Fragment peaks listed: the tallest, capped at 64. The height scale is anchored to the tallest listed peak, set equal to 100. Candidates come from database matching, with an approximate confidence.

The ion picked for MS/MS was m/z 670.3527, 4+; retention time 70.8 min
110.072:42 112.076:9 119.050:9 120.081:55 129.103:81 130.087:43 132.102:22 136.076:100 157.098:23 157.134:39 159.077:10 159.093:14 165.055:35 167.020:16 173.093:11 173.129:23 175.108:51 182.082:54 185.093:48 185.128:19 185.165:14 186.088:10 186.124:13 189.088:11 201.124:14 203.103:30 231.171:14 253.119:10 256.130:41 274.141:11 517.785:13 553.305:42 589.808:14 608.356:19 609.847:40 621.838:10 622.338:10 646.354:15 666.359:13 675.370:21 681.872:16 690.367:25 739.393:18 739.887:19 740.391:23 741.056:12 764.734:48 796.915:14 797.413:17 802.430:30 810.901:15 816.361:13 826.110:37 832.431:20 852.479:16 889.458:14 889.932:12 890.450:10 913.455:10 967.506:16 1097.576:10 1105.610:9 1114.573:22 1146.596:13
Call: TTAIAEAWARLDHKFDLMYAKRA, probability 99%
Theoretical neutral mass: 2677.3799 Da | Error: +0.7 ppm | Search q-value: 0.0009 | Order not shown by the fragments: E6-D12, Y19-A23
Fragment annotation:
110.072 42 Imm-H
112.076 9 none
119.050 9 none
120.081 55 Imm-F
129.103 81 none
130.087 43 none
132.102 22 none
136.076 100 Imm-Y
157.098 23 none
157.134 39 int. AI-CO
159.077 10 none
159.093 14 Imm-W
165.055 35 none
167.020 16 none
173.093 11 int. TA
173.129 23 none
175.108 51 a2
182.082 54 none
185.093 48 b2-H2O
185.128 19 int. AI
185.165 14 none
186.088 10 none
186.124 13 none
189.088 11 none
201.124 14 none
203.103 30 b2
231.171 14 none
253.119 10 none
256.130 41 b3-H2O
274.141 11 b3
517.785 13 none
553.305 42 none
589.808 14 none
608.356 19 y5
609.847 40 none
621.838 10 y10++
622.338 10 y10++ iso1
646.354 15 none
666.359 13 none
675.370 21 none
681.872 16 none
690.367 25 y11++
739.393 18 y6
739.887 19 none
740.391 23 none
741.056 12 y18+++
764.734 48 y19+++
796.915 14 none
797.413 17 none
802.430 30 y20+++
810.901 15 none
816.361 13 none
826.110 37 y21+++
832.431 20 none
852.479 16 y7
889.458 14 none
889.932 12 none
890.450 10 none
913.455 10 none
967.506 16 y8
1097.576 10 none
1105.610 9 none
1114.573 22 y9
1146.596 13 y19++

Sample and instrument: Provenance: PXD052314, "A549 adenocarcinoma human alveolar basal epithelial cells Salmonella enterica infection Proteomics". Species listed for the study: Escherichia coli and Homo sapiens. Sample conditions: strain: A549; material: cells. No enzymatic digestion preceded the measurement of these peptides. Fragmentation was carried out by HCD, with Orbitrap Exploris 480 as the instrument.